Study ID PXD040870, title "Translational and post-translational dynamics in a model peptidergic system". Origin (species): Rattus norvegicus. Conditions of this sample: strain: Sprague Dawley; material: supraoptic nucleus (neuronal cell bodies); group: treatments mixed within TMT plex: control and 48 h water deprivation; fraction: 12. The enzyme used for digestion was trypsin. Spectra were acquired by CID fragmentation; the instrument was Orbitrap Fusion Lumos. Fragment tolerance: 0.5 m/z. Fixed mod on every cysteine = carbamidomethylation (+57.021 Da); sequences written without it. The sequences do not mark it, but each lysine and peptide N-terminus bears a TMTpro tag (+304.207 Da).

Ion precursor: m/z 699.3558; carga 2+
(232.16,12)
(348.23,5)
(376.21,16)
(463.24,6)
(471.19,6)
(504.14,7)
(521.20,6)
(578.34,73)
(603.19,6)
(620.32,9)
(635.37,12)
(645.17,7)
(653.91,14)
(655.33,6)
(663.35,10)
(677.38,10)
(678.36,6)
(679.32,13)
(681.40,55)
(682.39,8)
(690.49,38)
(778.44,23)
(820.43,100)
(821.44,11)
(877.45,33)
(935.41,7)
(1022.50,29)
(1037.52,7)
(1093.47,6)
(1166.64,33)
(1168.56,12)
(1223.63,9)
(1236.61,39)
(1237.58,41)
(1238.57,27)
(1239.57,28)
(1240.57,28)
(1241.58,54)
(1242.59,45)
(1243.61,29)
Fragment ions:
232.16  y(2)
348.23  a(1)
376.21  b(1)
463.24  b(2)
504.14  y(4)-NH3
521.20  y(4)
578.34  b(3)
603.19  y(5)-NH3
620.32  y(5)
679.32  b(4)
690.49  parent-H2O(2+)
778.44  b(5)
820.43  y(7)
821.44  y(7) isotope
877.45  b(6)
935.41  y(8)
1022.50  y(9)
1037.52  b(7)
1166.64  b(8)
1223.63  b(9)
Interpretation: ASDTVVCEGR
How sure: 0.99
PTMs: only the fixed ones
Calculated monoisotopic mass: 1396.6941 Da
Source protein: Membrane-associated phosphatidylinositol transfer protein 1 (Pitpnm1, Q5U2N3)
Protein's organism: Rattus norvegicus
Residues whose order the peaks leave open: none